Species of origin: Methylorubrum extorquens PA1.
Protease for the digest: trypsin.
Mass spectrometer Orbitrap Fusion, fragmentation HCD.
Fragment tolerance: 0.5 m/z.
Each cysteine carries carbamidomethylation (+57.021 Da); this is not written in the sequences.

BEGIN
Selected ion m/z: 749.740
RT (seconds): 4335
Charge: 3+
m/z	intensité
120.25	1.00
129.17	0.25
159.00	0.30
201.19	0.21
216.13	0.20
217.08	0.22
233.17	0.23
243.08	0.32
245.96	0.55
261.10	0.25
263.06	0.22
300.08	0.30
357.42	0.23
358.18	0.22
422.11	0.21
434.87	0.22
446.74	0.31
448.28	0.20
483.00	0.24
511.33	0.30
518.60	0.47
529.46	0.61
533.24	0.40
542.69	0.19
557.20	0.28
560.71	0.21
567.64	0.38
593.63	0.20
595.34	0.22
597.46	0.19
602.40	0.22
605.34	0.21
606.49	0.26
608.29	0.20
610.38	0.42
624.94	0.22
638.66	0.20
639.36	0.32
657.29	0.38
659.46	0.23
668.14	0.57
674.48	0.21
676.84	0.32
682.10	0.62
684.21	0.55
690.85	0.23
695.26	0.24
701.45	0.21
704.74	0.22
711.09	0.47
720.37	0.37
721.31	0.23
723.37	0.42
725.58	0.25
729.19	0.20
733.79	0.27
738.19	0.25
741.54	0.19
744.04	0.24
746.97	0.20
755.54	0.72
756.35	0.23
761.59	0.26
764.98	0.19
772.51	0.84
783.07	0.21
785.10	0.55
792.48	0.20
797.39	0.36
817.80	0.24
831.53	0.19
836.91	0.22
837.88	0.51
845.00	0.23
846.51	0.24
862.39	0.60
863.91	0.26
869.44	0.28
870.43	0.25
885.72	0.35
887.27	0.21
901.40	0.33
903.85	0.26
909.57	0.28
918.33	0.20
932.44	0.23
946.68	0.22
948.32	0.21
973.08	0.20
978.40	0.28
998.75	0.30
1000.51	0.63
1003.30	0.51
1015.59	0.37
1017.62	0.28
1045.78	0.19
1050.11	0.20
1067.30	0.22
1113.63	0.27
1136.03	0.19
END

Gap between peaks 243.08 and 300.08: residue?
Measured gap 57.00 versus residue mass 57.02: a match to glycine (G).

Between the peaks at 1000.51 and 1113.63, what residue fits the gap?
Observed difference: 113.12. Matching residue: leucine or isoleucine (L/I). Residue mass: 113.08.

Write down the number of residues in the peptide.
The peptide has 20 residues.

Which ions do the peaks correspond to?
y7 = 772.51, y9 = 1000.51, b12++ = 682.10, y5 = 529.46, y14++ = 785.10, y18++ = 1003.30, b9++ = 518.60, y6 = 657.29, y8 = 885.72, b2 = 243.08, b3 = 300.08, b9-H2O = 1017.62, y10 = 1113.63, b16++ = 903.85, prec-H2O+++ = 744.04, b7 = 792.48, y16++ = 918.33

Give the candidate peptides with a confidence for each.
IEGLEHLDKVIDIDQSPIGR (almost certain)

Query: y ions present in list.
y5, y6, y7, y8, y9, y10, y14, y16 and y18.

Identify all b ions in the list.
b2, b3, b7, b9, b12 and b16.

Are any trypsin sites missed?
The sequence shows 1: after K9.